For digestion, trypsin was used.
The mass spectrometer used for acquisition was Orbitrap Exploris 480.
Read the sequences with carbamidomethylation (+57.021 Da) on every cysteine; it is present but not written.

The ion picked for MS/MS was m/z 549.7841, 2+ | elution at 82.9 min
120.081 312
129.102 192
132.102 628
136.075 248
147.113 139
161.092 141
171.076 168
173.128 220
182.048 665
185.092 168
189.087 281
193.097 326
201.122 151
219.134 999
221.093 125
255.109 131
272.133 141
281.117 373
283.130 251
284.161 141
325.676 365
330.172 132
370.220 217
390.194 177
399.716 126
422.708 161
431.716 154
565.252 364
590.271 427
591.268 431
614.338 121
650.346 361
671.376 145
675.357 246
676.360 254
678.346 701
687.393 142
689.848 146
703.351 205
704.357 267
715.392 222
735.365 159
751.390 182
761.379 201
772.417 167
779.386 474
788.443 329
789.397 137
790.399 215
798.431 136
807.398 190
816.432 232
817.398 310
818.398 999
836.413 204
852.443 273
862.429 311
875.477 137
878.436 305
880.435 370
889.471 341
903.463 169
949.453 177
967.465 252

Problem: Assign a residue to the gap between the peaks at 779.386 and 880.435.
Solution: The difference is 101.049, which corresponds to threonine (T), residue mass 101.048.

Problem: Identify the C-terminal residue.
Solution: Residue: leucine or isoleucine (L/I).

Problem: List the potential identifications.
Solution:
1. FRNM[Oxidation]LTTSL	99%

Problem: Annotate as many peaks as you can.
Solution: immonium F 120.081 | y1 132.102 | y2-H2O 201.122 | y2 219.134 | b4 2+ 283.130 | b6 2+ 390.194 | b7-H2O 2+ 431.716 | b4 565.252 | b5-CH4SO 614.338 | a5 650.346 | b5 678.346 | b6-CH4SO 715.392 | a6 751.390 | b6-H2O 761.379 | b6 779.386 | b7-CH4SO 816.432 | a7 852.443 | b7-H2O 862.429 | b7 880.435 | b8-CH4SO 903.463 | b8-H2O 949.453 | b8 967.465

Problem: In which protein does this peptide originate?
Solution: Mitochondrial escape protein 2 (YME2, P32843), residues 471 to 479.

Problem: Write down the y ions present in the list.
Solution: y1 and y2.